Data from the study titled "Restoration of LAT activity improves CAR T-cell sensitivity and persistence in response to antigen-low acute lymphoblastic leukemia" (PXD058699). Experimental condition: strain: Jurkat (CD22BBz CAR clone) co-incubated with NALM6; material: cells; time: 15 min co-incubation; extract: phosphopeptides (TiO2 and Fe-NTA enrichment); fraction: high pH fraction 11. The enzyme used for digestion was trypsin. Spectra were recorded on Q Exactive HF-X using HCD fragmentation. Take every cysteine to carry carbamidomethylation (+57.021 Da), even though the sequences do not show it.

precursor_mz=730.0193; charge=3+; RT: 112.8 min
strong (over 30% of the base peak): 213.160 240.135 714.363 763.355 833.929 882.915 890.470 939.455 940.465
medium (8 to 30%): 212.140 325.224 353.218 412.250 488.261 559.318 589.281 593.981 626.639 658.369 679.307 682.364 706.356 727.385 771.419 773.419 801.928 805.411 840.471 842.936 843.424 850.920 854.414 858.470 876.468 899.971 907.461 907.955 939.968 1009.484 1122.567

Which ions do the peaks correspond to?
y4 412.250
y5 559.318
y6 706.356
y7 843.424
y8 940.465
y11++ 679.307
y13++ 763.355
b2 213.160
y8-CH4SO 876.468
y9-H3PO4 1009.484
y10-H3PO4 1122.567
y13-H3PO4++ 714.363
y15-H3PO4++ 854.414
y16-H3PO4++ 882.915
y17-H3PO4++ 939.455

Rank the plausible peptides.
LVIGS(ph)LPAHLS(ph)PHM(ox)FGGFK(+4)
Match confidence: firm